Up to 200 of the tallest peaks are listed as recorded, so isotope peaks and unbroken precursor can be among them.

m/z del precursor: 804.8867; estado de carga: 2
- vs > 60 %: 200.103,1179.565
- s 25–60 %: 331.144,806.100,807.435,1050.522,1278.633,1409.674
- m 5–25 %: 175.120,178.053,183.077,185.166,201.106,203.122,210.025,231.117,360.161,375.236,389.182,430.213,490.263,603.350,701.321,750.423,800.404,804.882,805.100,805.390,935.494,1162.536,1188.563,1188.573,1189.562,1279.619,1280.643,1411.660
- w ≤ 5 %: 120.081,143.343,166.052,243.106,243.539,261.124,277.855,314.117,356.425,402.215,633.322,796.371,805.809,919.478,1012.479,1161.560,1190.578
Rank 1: AQMVEDQGFLDSLR (99%)
Mods: none
Monoisotopic mass: 1607.7614 Da
Precursor error: -1.6 ppm
Backbone bonds with an ion: 10 of 13
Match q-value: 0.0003
Source protein: AP-2 complex subunit beta (AP2B1, P63010)
Location: 153-166
Organism: Homo sapiens
Precursor neutral mass: 1607.759 Da
Explained peaks:
  175.120 y1
  375.236 y3
  490.263 y4
  603.350 y5
  807.435 y7
  935.494 y8
  1050.522 y9
  1179.565 y10
  1278.633 y11
  1409.674 y12
  200.103 b2
  331.144 b3
  430.213 b4
  1161.560 y10-H2O
  1162.536 y10-NH3
  183.077 b2-NH3
  314.117 b3-NH3
  402.215 a4
  796.371 precursor-NH3(2+)
  203.122 int(MV-CO)
  231.117 int(MV)
  360.161 int(MVE)
  120.081 Imm-F
  201.106 b2 isotope

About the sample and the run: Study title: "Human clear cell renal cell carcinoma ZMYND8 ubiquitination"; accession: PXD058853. Sample origin: Homo sapiens. The enzyme used for digestion was trypsin. Instrument of acquisition: LTQ Orbitrap Elite. Charge deconvolution was applied to those fragments whose charge was readable.